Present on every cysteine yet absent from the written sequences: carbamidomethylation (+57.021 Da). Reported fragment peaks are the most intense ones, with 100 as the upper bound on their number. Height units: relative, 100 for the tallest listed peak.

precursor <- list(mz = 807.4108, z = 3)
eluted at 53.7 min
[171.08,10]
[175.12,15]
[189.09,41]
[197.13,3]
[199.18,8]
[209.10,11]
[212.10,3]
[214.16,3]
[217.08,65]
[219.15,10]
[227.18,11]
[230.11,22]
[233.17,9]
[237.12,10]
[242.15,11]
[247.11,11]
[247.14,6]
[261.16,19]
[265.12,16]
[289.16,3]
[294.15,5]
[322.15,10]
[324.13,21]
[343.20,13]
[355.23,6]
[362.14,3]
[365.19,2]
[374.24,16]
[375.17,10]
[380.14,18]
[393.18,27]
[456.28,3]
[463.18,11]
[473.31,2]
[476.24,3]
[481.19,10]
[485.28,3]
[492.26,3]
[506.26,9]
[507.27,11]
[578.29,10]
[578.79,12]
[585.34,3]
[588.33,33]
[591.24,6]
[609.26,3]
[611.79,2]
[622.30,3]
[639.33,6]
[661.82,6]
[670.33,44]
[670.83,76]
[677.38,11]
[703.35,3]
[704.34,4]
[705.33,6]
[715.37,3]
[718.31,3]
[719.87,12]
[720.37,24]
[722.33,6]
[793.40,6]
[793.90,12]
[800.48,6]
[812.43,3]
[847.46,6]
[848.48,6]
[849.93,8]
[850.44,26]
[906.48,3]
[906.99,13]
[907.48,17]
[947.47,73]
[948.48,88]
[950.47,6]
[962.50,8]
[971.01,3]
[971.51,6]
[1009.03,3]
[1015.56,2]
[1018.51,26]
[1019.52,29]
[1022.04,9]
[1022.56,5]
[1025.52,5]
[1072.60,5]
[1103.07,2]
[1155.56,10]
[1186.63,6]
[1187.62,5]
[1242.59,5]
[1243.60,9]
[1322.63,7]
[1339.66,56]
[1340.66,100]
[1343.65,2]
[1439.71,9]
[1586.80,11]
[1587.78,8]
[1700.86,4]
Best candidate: SEYTQLLFVPSHAPFDLWNR (firm)
Theoretical neutral mass: 2419.1961 Da
Precursor error: +6.0 ppm
Explained intensity: 51%
Bonds covered: 16 of 19
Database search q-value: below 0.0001
Precursor neutral mass: 2419.211 Da
Order not shown by the fragments: S1-E2, P14-F15, L17-W18
Peak identities: 175.12 is y1 | 189.09 is a2 | 217.08 is b2 | 289.16 is y2 | 322.15 is internal-PSH | 343.20 is internal-TQL | 355.23 is internal-QLL | 362.14 is b3-H2O | 374.24 is internal-LLF | 380.14 is b3 | 456.28 is internal-TQLL | 463.18 is b4-H2O | 473.31 is internal-LLFV | 481.19 is b4 | 506.26 is internal-YTQL | 578.29 is y9^2 | 578.79 is y9^2+i | 588.33 is y4 | 591.24 is b5-H2O | 609.26 is b5 | 661.82 is y11-NH3^2 | 670.33 is y11^2 | 703.35 is y5 | 719.87 is y12^2 | 722.33 is b6 | 793.40 is y13^2 | 849.93 is y14^2 | 850.44 is b15-H2O^2 | 906.48 is y15^2 | 947.47 is y7 | 948.48 is y7+i | 1018.51 is y8 | 1019.52 is y8+i | 1155.56 is y9 | 1242.59 is y10 | 1322.63 is y11-NH3 | 1339.66 is y11

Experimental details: Material from Burkholderia sp. H5.7(2011) was analysed. The digestion used trypsin. The mass spectrometer was Q Exactive.